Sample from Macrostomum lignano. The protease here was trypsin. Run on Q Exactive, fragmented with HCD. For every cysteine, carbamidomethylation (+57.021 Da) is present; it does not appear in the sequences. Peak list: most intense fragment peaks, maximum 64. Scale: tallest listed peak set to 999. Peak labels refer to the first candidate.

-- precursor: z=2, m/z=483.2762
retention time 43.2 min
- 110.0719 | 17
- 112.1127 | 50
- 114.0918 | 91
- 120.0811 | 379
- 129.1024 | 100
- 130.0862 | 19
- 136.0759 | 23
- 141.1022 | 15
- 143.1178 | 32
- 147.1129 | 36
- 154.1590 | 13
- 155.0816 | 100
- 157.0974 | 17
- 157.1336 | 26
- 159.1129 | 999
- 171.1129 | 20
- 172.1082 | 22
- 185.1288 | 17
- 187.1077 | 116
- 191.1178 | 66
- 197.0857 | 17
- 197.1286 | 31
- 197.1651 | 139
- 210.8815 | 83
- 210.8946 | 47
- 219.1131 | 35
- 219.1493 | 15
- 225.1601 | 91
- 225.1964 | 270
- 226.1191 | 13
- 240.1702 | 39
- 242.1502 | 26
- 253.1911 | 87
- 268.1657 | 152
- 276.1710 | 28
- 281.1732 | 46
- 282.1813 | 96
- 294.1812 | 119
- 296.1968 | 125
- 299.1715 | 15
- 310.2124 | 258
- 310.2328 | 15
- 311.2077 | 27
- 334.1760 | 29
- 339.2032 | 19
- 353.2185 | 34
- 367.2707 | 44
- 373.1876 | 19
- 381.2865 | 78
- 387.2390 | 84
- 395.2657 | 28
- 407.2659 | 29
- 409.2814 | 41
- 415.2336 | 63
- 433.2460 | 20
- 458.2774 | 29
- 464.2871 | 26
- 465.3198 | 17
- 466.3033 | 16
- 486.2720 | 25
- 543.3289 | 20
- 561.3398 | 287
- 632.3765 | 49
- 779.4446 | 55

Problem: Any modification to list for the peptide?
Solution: Modifications to report: none.

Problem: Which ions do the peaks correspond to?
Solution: y1 (147.1129), y2 (294.1812), y3 (407.2659), y4 (464.2871), y5 (561.3398), y5^2 (281.1732), y6 (632.3765), y7 (779.4446), b2 (187.1077), b3 (334.1760), y1-18 (129.1024), y1-17 (130.0862), y2-18 (276.1710), a2 (159.1129), internal GL-28 (143.1178), internal PG (155.0816), internal GL (171.1129), internal FA-28 (191.1178), internal FA (219.1131), internal APG (226.1191), internal PGL (268.1657), internal APGL (339.2032), internal FAPG (373.1876), internal VFAP (415.2336), F immonium (120.0811)

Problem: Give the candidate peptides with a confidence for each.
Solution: SVFAPGLFK [very strong]

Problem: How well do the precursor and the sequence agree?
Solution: A theoretical m/z of 483.2764 puts the error at -0.4 ppm.